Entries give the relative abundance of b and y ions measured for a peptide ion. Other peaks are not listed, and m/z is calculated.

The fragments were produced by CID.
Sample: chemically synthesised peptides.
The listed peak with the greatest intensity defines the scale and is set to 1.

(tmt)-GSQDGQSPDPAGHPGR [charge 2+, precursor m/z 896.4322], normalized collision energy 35
329.1932  0.030 [y3]
466.2521  0.020 [y4]
502.2823  0.020 [b3]
617.3092  0.300 [b4]
674.3307  0.050 [b5]
691.3634  1.000 [y7]
709.8240  0.010 [y14++]
753.3400  0.030 [y15++]
802.3893  0.070 [b6]
806.3904  0.020 [y8]
990.4752  0.020 [y10]
1101.5010  0.840 [b9]
1175.5552  0.160 [y12]
1269.5908  0.020 [b11]
1326.6123  0.020 [b12]
1463.6713  0.030 [b13]

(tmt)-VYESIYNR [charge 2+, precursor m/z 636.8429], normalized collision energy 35
289.1619  0.060 [y2]
329.2386  0.390 [b1]
452.2252  0.100 [y3]
472.7273  0.020 [y7++]
492.3019  0.180 [b2]
565.3093  0.080 [y4]
621.3445  0.690 [b3]
652.3413  0.690 [y5]
708.3766  0.440 [b4]
781.3839  0.220 [y6]
821.4606  0.690 [b5]
944.4472  1.000 [y7]
984.5240  0.390 [b6]
1098.5669  0.350 [b7]

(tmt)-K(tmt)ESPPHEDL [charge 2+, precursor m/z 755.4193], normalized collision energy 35
499.3078  0.020 [b5++]
513.2303  0.030 [y4]
567.8372  0.220 [b6++]
587.4281  0.040 [b1]
610.2831  0.060 [y5]
632.3585  0.360 [b7++]
689.8720  1.000 [b8++]
707.3359  0.220 [y6]
716.4707  0.130 [b2]
794.3679  0.050 [y7]
803.5027  0.160 [b3]
900.5555  0.010 [b4]

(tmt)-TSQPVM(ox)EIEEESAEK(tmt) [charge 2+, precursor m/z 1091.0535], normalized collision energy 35
331.2179  0.040 [b1]
376.2757  0.160 [y1]
418.2499  0.080 [b2]
505.3183  0.100 [y2]
546.3085  0.430 [b3]
576.3555  0.060 [y3]
643.3613  0.040 [b4]
646.8246  0.020 [y9++]
663.3875  0.240 [y4]
720.3423  0.010 [y10++]
742.4297  0.200 [b5]
792.4301  0.140 [y5]
818.4029  0.030 [y12++]
889.4651  0.050 [b6]
921.4727  0.200 [y6]
1018.5077  0.110 [b7]
1050.5153  1.000 [y7]
1131.5917  0.050 [b8]
1163.5994  0.170 [y8]
1260.6343  0.120 [b9]
1292.6420  0.120 [y9]
1389.6769  0.100 [b10]
1439.6774  0.050 [y10]
1518.7195  0.080 [b11]
1538.7457  0.010 [y11]
1605.7516  0.020 [b12]
1635.7985  0.290 [y12]
1676.7887  0.010 [b13]
1763.8571  0.010 [y13]
1805.8313  0.080 [b14]
1850.8890  0.040 [y14]

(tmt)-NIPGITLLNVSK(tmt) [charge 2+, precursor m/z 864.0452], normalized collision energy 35
344.2131  0.450 [b1]
376.2757  0.080 [y1]
457.2972  0.590 [b2]
463.3078  0.170 [y2]
562.3762  0.070 [y3]
611.3714  0.050 [b4]
635.9003  0.020 [y10++]
676.4191  0.200 [y4]
724.4555  0.120 [b5]
789.5032  0.180 [y5]
825.5032  0.060 [b6]
902.5872  0.080 [y6]
938.5872  0.060 [b7]
1003.6349  0.190 [y7]
1051.6713  0.070 [b8]
1116.7190  0.030 [y8]
1165.7142  0.050 [b9]
1173.7405  0.050 [y9]
1264.7826  0.070 [b10]
1270.7932  1.000 [y10]
1351.8147  0.030 [b11]
1383.8773  0.050 [y11]

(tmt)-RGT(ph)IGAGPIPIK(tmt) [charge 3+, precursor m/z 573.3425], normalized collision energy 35
222.1500  0.010 [b2++]
293.7099  0.120 [y3++]
312.6570  0.040 [b3++]
369.1991  0.010 [b4++]
376.2757  0.180 [y1]
397.7098  0.140 [b5++]
398.7783  0.030 [y5++]
433.2284  0.210 [b6++]
461.7391  0.310 [b7++]
462.8076  0.140 [y7++]
489.3598  0.070 [y2]
491.3184  0.030 [y8++]
510.2655  0.100 [b8++]
547.8604  0.060 [y9++]
566.8075  0.050 [b9++]
586.4125  1.000 [y3]
615.3339  0.020 [b10++]
624.3068  0.020 [b3]
671.8759  0.030 [b11++]
699.4966  0.030 [y4]
737.3909  0.020 [b4]
794.4123  0.010 [b5]
796.5494  0.140 [y5]
853.5709  0.140 [y6]
865.4495  0.040 [b6]
922.4709  0.060 [b7]
924.6080  0.030 [y7]
981.6295  0.040 [y8]
1094.7135  0.010 [y9]
1132.6077  0.030 [b9]

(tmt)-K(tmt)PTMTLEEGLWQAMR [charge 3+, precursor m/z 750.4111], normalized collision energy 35
294.2177  0.110 [b1++]
306.1594  0.030 [y2]
342.7441  0.020 [b2++]
377.1966  0.090 [y3]
393.2679  0.130 [b3++]
402.7129  0.020 [y6++]
431.2236  0.050 [y7++]
458.7881  0.190 [b4++]
495.7449  0.200 [y8++]
505.2551  0.290 [y4]
509.3120  0.610 [b5++]
560.2662  0.020 [y9++]
565.8540  0.450 [b6++]
587.4281  0.340 [b1]
616.8082  0.150 [y10++]
630.3753  0.890 [b7++]
667.3321  0.040 [y11++]
684.4809  0.050 [b2]
691.3344  0.420 [y5]
694.8966  0.700 [b8++]
723.4073  1.000 [b9++]
732.8524  0.180 [y12++]
779.9494  0.340 [b10++]
783.3762  0.020 [y13++]
785.5286  0.070 [b3]
804.4185  0.140 [y6]
831.9025  0.040 [y14++]
861.4399  0.650 [y7]
872.9890  0.160 [b11++]
916.5690  0.060 [b4]
937.0183  0.140 [b12++]
972.5369  0.240 [b13++]
990.4825  0.420 [y8]
1017.6167  0.050 [b5]
1038.0571  0.130 [b14++]
1119.5251  0.330 [y9]
1130.7008  0.050 [b6]
1232.6093  0.140 [y10]
1259.7434  0.030 [b7]
1333.6569  0.100 [y11]
1388.7860  0.020 [b8]
1445.8074  0.010 [b9]
1464.6974  0.040 [y12]
1558.8915  0.020 [b10]
1565.7451  0.020 [y13]
1662.7979  0.150 [y14]

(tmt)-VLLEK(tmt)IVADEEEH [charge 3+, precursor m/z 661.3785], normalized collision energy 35
285.1194  0.030 [y2]
329.2386  0.030 [b1]
414.1619  0.010 [y3]
442.3227  0.030 [b2]
521.3572  0.100 [b5++]
543.2045  0.060 [y4]
555.4067  0.030 [b3]
577.8993  0.200 [b6++]
627.4335  0.290 [b7++]
649.8431  0.030 [y9++]
662.9520  0.010 [b8++]
684.4493  0.040 [b4]
720.4655  0.600 [b9++]
729.2686  0.040 [y6]
770.9064  0.050 [y11++]
784.9868  0.270 [b10++]
827.4485  0.050 [y12++]
828.3370  0.030 [y7]
849.5081  0.580 [b11++]
914.0294  1.000 [b12++]

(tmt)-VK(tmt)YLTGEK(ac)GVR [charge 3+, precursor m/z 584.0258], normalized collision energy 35
175.1190  0.070 [y1]
274.1874  0.020 [y2]
315.6821  0.020 [y5++]
329.2386  0.210 [b1]
331.2088  0.080 [y3]
344.1928  0.360 [y6++]
394.7167  0.020 [y7++]
425.2836  0.700 [b3++]
451.2587  0.020 [y8++]
481.8256  0.810 [b4++]
501.3144  0.530 [y4]
532.3494  0.450 [b5++]
560.8602  0.200 [b6++]
625.3815  1.000 [b7++]
630.3569  0.040 [y5]
686.4965  0.030 [b2]
687.3784  0.210 [y6]
710.4342  0.410 [b8++]
711.4193  0.980 [y10++]
738.9449  0.720 [b9++]
788.4261  0.810 [y7]
849.5599  0.020 [b3]
901.5101  0.080 [y8]
962.6439  0.020 [b4]
1063.6915  0.010 [b5]
1064.5735  0.080 [y9]
1249.7556  0.020 [b7]
1419.8612  0.010 [b8]
1421.8314  0.020 [y10]

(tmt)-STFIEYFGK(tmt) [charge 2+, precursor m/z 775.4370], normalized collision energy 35
317.2022  0.130 [b1]
376.2757  0.160 [y1]
418.2499  0.210 [b2]
433.2972  0.500 [y2]
493.2814  0.020 [y6++]
565.3184  0.610 [b3]
566.8157  0.080 [y7++]
580.3656  0.610 [y3]
678.4024  0.630 [b4]
743.4290  1.000 [y4]
807.4450  0.820 [b5]
872.4716  0.820 [y5]
970.5083  0.480 [b6]
985.5556  0.480 [y6]
1117.5768  0.360 [b7]
1132.6240  0.280 [y7]
1174.5981  0.120 [b8]
1233.6716  0.250 [y8]

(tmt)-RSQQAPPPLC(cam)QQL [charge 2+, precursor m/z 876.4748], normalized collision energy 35
386.2713  0.040 [b1]
449.2588  0.020 [b6++]
473.3033  0.010 [b2]
497.7852  0.040 [b7++]
546.3116  0.030 [b8++]
548.2497  0.030 [y4]
601.3619  0.040 [b3]
602.8536  0.040 [b9++]
682.8690  0.100 [b10++]
729.4205  0.200 [b4]
746.8983  0.270 [b11++]
758.3865  0.100 [y6]
800.4576  1.000 [b5]
810.9276  0.620 [b12++]
855.4393  0.280 [y7]
897.5104  0.140 [b6]
952.4921  0.950 [y8]
994.5632  0.050 [b7]
1023.5292  0.080 [y9]
1204.7000  0.120 [b9]
1364.7306  0.030 [b10]
1366.6783  0.020 [y12]
1492.7892  0.030 [b11]

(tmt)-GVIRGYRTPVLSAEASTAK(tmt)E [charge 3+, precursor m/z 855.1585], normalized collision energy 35
287.1917  0.022 [b1]
386.2601  0.067 [b2]
499.3441  0.044 [b3]
505.3183  0.178 [y2]
516.3192  0.122 [b7++]
566.8431  0.022 [b8++]
576.3555  0.211 [y3]
615.3694  0.033 [b9++]
618.3376  0.011 [y10++]
655.4453  0.144 [b4]
664.9036  0.100 [b10++]
667.8719  0.022 [y11++]
677.4031  0.200 [y4]
712.4667  0.256 [b5]
716.3983  0.044 [y12++]
721.4457  0.089 [b11++]
764.4351  0.389 [y5]
764.9617  0.156 [b12++]
766.9221  0.078 [y13++]
800.4802  0.589 [b13++]
835.4723  1.000 [y6]
844.9727  0.089 [y14++]
865.0015  0.422 [b14++]
875.5300  0.067 [b6]
900.5201  0.089 [b15++]
926.5043  0.122 [y15++]
944.0361  0.056 [b16++]
955.0151  0.300 [y16++]
964.5148  0.178 [y7]
994.5599  0.078 [b17++]
1030.0785  0.189 [b18++]
1031.6311  0.056 [b7]
1033.0656  0.033 [y17++]
1035.5520  0.144 [y8]
1089.6077  0.056 [y18++]
1122.5840  0.256 [y9]
1132.6788  0.033 [b8]
1139.1418  0.089 [y19++]
1208.7075  0.022 [b19++]
1235.6681  0.100 [y10]
1334.7365  0.011 [y11]
1431.7892  0.111 [y12]
1532.8369  0.033 [y13]
1728.9958  0.011 [b14]

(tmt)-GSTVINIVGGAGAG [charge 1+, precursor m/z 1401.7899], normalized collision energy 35
475.2714  0.100 [b3]
574.3398  0.270 [b4]
687.4238  0.350 [b5]
801.4668  0.880 [b6]
914.5508  1.000 [b7]
1013.6193  0.990 [b8]
1070.6407  0.310 [b9]
1127.6622  0.390 [b10]
1198.6993  0.690 [b11]
1255.7208  0.360 [b12]
1326.7579  0.510 [b13]